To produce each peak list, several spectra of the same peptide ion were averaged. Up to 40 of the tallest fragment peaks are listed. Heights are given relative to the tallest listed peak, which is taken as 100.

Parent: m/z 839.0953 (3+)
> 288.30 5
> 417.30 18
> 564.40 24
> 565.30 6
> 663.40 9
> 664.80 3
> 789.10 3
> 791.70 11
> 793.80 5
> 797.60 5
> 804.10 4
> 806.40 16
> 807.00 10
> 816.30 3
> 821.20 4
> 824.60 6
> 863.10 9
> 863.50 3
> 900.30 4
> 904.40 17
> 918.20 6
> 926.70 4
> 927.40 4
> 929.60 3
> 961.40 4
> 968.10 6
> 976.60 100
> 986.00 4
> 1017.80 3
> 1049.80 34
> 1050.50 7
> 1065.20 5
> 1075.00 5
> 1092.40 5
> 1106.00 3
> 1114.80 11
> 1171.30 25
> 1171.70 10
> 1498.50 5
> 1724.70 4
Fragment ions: y2 = 288.30; y3 = 417.30; y4 = 564.40; y5 = 663.40; y6 = 791.70; y7 = 904.40; y8 = 1017.80; y12²⁺ = 793.80; b9 = 929.60; b10 = 1092.40; b14²⁺ = 806.40; b15 = 1724.70; b15²⁺ = 863.10; b17²⁺ = 976.60; b18²⁺ = 1049.80; b19²⁺ = 1114.80; b20²⁺ = 1171.30; b14-H2O²⁺ = 797.60; b16-H2O²⁺ = 918.20; y4 iso1 = 565.30
Proposed peptides:
* LGIDSINESYYDQLLQVFEIR (probable, 90%)
Modified residues: none
Monoisotopic mass: 2514.2642 Da
Share of listed intensity explained: 77%
Bond coverage: 10 of 20
Protein: Probable cysteine protease atg4 (atg4, Q9P373)
Position in protein: 184-204

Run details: Sample organism: Schizosaccharomyces pombe. Precursors were fragmented using CID. Low-resolution MS/MS; allow 0.5 m/z on fragment masses.